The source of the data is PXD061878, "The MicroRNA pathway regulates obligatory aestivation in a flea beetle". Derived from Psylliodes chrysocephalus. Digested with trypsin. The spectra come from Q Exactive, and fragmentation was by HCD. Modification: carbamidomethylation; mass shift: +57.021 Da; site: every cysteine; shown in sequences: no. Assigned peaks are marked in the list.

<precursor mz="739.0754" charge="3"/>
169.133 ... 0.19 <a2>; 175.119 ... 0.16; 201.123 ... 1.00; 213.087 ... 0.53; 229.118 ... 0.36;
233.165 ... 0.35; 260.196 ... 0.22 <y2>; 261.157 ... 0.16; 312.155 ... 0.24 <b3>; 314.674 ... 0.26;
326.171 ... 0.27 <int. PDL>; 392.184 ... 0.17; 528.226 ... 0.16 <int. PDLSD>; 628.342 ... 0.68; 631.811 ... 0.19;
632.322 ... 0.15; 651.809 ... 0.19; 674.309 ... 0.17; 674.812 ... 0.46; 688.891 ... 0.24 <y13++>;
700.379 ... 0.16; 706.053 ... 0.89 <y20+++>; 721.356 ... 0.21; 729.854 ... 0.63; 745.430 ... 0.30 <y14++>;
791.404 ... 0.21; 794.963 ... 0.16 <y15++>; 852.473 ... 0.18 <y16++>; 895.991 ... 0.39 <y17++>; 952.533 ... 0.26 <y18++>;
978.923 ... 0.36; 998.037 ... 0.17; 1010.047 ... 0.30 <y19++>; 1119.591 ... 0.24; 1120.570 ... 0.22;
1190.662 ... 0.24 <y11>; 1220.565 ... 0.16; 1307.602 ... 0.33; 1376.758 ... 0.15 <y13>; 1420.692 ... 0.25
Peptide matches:
#1 VPDLSDVISVASGQHHTIVLK, 0.90
Modified residues: none | Formula: C98H163N27O31 | Theoretical neutral mass: 2214.2008 Da | Bonds covered: 10 of 20 | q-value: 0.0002 | Taxon: Psylliodes chrysocephalus | Precursor neutral mass: 2214.204 Da